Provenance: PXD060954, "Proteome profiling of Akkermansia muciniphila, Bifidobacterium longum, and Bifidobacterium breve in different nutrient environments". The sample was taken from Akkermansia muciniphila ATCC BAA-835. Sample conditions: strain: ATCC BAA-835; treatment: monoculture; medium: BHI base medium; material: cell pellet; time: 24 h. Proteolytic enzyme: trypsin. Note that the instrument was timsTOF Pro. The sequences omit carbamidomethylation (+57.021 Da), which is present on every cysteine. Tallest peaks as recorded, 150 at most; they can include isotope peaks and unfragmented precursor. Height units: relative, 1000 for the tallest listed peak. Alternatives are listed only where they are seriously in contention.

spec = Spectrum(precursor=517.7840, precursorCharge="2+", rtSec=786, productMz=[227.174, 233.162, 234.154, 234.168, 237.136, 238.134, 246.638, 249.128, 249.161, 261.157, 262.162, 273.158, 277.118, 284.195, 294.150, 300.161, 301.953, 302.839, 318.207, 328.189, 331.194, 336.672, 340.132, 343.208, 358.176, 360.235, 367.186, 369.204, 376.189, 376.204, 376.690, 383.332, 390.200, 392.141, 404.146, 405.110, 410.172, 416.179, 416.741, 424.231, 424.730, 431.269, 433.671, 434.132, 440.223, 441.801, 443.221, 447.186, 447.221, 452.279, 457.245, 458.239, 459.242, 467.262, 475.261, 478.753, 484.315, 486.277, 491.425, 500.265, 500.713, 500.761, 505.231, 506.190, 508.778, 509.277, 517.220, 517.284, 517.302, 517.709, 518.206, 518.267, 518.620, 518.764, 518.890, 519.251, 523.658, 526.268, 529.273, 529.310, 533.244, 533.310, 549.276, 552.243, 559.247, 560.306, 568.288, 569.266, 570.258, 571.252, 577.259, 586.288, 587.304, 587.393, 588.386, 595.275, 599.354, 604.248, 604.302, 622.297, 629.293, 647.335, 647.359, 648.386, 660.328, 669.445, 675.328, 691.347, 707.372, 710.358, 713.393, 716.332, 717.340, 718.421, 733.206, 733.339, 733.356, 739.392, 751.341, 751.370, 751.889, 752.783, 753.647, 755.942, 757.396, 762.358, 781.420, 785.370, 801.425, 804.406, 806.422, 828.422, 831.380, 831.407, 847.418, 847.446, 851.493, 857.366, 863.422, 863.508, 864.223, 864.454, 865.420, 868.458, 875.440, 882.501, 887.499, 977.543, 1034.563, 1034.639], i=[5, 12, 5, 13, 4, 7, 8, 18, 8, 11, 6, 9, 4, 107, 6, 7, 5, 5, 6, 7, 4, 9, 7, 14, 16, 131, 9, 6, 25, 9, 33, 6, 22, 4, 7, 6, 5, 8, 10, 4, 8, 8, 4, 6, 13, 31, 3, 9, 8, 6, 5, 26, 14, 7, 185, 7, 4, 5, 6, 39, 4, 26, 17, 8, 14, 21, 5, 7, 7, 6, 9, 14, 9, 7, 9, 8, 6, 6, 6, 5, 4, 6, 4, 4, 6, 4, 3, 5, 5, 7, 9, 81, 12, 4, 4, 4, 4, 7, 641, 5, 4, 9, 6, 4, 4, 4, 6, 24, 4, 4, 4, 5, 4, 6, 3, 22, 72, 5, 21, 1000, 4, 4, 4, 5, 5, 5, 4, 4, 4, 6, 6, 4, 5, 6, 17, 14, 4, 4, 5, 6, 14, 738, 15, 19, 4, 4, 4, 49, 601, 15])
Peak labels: {"360.235": "y3+ +GKR", "475.261": "y4+ +D", "238.134": "y4++", "604.302": "y5+ +E", "751.370": "y6+ +F", "376.189": "y6++", "864.454": "y7+ +L", "977.543": "y8+ +I", "284.195": "b3+ +GIL", "560.306": "b5+ +FE", "675.328": "b6+ +D", "343.208": "y3-NH3+", "457.245": "y4-H2O+", "586.288": "y5-H2O+", "733.356": "y6-H2O+", "367.186": "y6-H2O++", "647.335": "a6+", "508.778": "prec-H2O++", "1034.563": "prec+", "227.174": "int(IL)", "233.162": "int(LF-CO)", "261.157": "int(LF)", "277.118": "int(FE)", "390.200": "int(LFE)", "392.141": "int(FED)", "505.231": "int(LFED)"}
Peptide candidates:
#1 GILFEDGKR (99%)
Modifications: none | Elemental formula: C46H75N13O14 | Intensity explained: 79% | Cleavages seen: 6 of 8 | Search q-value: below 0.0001 | Source protein: Glycoside hydrolase family 31 (Amuc_1008, B2UQU9) | Order not shown by the fragments: G7-R9